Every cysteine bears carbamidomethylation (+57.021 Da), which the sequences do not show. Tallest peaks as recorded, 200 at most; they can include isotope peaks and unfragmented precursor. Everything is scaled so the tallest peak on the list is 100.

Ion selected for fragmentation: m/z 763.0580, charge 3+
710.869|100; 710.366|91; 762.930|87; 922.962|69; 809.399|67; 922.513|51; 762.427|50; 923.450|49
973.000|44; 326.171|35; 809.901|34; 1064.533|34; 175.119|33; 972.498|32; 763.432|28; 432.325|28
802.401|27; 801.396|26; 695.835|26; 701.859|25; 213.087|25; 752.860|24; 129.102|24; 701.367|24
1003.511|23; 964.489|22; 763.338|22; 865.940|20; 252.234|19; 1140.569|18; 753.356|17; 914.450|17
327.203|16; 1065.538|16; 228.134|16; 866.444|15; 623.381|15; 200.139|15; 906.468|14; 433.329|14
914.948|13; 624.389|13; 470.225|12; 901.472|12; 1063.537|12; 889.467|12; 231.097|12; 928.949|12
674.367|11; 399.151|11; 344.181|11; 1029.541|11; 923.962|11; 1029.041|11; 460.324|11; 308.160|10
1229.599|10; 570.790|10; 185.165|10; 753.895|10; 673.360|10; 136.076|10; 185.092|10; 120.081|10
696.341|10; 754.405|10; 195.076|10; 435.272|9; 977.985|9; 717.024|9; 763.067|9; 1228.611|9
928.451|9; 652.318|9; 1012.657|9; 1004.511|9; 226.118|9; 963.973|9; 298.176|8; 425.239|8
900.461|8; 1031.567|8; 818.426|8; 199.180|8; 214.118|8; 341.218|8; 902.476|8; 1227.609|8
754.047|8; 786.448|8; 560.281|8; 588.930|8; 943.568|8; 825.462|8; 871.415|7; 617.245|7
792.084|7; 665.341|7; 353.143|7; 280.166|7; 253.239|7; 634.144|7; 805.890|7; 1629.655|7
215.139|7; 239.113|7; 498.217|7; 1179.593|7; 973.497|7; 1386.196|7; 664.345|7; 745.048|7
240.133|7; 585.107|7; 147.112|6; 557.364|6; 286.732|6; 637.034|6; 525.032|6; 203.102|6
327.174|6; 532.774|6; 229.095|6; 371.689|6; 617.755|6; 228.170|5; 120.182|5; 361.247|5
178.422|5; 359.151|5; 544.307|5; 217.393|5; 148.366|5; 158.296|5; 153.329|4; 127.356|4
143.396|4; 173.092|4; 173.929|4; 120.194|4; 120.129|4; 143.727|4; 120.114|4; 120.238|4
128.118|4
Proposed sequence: ETIVNIINSYHNACQNLKR
Probability correct: 99%
Elemental formula: C97H159N31O31S | Calculated mass: 2286.1539 Da | Precursor error: -0.8 ppm | Share of listed intensity explained: 35% | Order not shown by the fragments: E1-T2, C14-K18
Matched peaks: 175.12 = y1, 818.43 = y6, 889.47 = y7, 1003.51 = y8, 1140.57 = y9, 570.79 = y9²⁺, 652.32 = y10²⁺, 695.84 = y11²⁺, 752.86 = y12²⁺, 809.40 = y13²⁺, 865.94 = y14²⁺, 922.96 = y15²⁺, 972.50 = y16²⁺, 1029.04 = y17²⁺, 231.10 = b2, 344.18 = b3, 200.14 = y3-NH3²⁺, 801.40 = y6-NH3, 914.45 = y15-NH3²⁺, 213.09 = b2-H2O, 326.17 = b3-H2O, 425.24 = b4-H2O, 203.10 = a2, 327.20 = int(IVN), 341.22 = int(NII), 136.08 = Imm-Y, 327.17 = b3-H2O M+1, 696.34 = y11²⁺ M+1, 753.36 = y12²⁺ M+1, 802.40 = y6-NH3 M+1, 809.90 = y13²⁺ M+1, 866.44 = y14²⁺ M+1, 914.95 = y15-NH3²⁺ M+1, 973.00 = y16²⁺ M+1, 973.50 = y16²⁺ M+2, 1004.51 = y8 M+1, 1029.54 = y17²⁺ M+1

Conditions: Proteolysis was carried out with trypsin. The instrument used was Orbitrap Fusion.